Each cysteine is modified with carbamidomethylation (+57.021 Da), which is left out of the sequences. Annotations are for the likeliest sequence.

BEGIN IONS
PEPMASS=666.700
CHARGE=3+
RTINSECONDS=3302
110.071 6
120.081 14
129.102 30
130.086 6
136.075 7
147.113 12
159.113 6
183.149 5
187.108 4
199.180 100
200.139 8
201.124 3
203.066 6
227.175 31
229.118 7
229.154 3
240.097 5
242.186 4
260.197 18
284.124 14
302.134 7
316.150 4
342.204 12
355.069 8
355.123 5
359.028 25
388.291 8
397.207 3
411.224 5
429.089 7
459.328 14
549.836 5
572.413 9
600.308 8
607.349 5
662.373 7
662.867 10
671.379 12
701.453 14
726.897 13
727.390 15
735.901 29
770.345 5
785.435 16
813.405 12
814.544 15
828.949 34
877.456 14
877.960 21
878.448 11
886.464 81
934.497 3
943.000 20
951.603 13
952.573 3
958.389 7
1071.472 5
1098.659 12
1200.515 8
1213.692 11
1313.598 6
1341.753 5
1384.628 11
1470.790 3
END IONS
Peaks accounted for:
- 260.197: y2
- 388.291: y3
- 459.328: y4
- 572.413: y5
- 701.453: y6
- 814.544: y7
- 951.603: y8
- 1098.659: y9
- 549.836: y9 2+
- 1213.692: y10
- 607.349: y10 2+
- 1341.753: y11
- 671.379: y11 2+
- 1470.790: y12
- 735.901: y12 2+
- 785.435: y13 2+
- 828.949: y14 2+
- 886.464: y15 2+
- 943.000: y16 2+
- 227.175: b2
- 342.204: b3
- 242.186: y2-H2O
- 662.373: y11-H2O 2+
- 662.867: y11-NH3 2+
- 726.897: y12-H2O 2+
- 727.390: y12-NH3 2+
- 877.456: y15-H2O 2+
- 934.497: y16-NH3 2+
- 411.224: b4-H2O
- 199.180: a2
- 159.113: internal SV-CO
- 187.108: internal SV
- 200.139: internal AK
- 201.124: internal LD-CO
- 203.066: internal DS
- 229.118: internal LD
- 284.124: internal DSV-H2O
- 302.134: internal DSV
- 316.150: internal LDS
- 110.071: imm(H)
- 120.081: imm(F)
- 877.960: y15-H2O 2+ isotope
Peptide call: LLDSVEQDFHLEIAKKI
Posterior probability: 99%
Other possibilities: none found
Intensity explained: 77%
Organism: Homo sapiens
Measured neutral mass: 1997.078 Da

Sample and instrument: The sample was prepared from Homo sapiens. Method used for fragmentation: HCD.